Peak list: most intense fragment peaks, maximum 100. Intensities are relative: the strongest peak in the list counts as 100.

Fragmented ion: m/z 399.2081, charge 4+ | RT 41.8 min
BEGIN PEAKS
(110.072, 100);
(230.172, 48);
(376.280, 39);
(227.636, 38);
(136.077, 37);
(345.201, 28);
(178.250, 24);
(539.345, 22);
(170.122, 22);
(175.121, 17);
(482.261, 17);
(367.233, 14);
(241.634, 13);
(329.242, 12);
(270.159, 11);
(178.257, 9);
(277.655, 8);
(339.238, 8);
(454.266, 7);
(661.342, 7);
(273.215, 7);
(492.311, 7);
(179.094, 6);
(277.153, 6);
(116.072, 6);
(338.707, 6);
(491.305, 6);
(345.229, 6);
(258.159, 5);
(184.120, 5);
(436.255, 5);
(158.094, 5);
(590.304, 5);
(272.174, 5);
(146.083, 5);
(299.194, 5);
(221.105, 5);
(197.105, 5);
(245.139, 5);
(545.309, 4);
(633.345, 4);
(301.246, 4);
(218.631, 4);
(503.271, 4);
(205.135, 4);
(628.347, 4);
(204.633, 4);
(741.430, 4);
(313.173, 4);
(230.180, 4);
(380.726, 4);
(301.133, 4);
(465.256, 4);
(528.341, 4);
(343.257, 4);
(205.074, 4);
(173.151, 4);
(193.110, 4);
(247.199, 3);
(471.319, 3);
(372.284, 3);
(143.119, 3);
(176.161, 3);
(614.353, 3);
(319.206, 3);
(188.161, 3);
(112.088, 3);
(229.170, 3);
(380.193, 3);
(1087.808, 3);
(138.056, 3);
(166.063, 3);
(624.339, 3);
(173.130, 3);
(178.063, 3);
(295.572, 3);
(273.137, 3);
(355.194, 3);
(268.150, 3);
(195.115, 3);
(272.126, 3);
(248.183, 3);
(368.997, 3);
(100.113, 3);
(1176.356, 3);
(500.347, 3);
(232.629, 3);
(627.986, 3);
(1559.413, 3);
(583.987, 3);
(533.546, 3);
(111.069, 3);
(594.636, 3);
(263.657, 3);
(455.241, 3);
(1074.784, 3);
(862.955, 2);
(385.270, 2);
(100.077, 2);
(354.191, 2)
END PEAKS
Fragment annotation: 376.280 y1 +K(+229.16), 539.345 y2 +Y, 338.707 y3^2 +H, 345.201 b1 +(+229.16)-D, 482.261 b2 +H, 241.634 b2^2, 277.153 b3^2 +A, 624.339 b4 +A, 232.629 b2-H2O^2, 268.150 b3-H2O^2, 454.266 a2, 110.072 imm. H, 136.077 imm. Y, 230.172 cleaved tag
Possible sequences:
- (+229.16)-DHAAM(+15.99)M(+15.99)HYK(+229.16) 0.99
Matched intensity: 43%; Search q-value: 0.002; Protein's organism: Desulfitobacterium hafniense

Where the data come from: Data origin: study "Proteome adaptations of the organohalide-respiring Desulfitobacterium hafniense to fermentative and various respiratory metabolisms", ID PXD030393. Biological source: Desulfitobacterium hafniense DCB-2. Sample details: strain: DCB-2; material: cells; extract: OFF-Gel peptide fraction; fraction: 09. Protease used: trypsin. Mass spectrometer Orbitrap Fusion Lumos, fragmentation HCD.